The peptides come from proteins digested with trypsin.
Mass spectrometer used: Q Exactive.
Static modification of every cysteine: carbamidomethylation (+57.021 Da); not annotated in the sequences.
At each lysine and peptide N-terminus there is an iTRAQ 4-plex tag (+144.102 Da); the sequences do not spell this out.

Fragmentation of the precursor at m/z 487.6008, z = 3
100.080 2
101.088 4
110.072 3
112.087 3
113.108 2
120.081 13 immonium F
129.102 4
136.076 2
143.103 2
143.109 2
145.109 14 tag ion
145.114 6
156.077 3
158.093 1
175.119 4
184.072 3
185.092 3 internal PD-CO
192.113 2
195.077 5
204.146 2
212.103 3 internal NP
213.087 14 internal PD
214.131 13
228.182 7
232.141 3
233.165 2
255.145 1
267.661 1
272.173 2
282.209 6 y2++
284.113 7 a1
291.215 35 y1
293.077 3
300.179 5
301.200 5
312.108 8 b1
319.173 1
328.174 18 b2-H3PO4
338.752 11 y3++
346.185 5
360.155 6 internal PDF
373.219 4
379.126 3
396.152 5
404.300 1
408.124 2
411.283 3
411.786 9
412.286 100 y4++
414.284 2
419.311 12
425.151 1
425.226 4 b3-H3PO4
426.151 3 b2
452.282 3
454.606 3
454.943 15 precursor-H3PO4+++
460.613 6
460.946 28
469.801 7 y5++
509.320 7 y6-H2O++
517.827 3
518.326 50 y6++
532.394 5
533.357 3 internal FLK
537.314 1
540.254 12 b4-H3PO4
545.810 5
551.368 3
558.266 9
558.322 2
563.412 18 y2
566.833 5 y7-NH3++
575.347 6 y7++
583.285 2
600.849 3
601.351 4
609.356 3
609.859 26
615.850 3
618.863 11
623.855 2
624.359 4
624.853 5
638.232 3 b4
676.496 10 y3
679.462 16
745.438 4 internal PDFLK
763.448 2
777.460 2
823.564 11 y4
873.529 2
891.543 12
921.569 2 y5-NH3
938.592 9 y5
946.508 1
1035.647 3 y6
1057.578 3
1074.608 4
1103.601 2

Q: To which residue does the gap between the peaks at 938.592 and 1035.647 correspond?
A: Measured gap 97.055 versus residue mass 97.053: a match to proline (P).

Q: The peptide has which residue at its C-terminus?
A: It is lysine (K).

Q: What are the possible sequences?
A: S(+79.97)NPDFLKK
Chance of being right: 0.99

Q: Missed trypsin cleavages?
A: 1 missed, following K7.

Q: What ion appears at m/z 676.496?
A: At m/z 676.496 the ion is y3, which denotes the last 3 residues (LKK), charge 1+.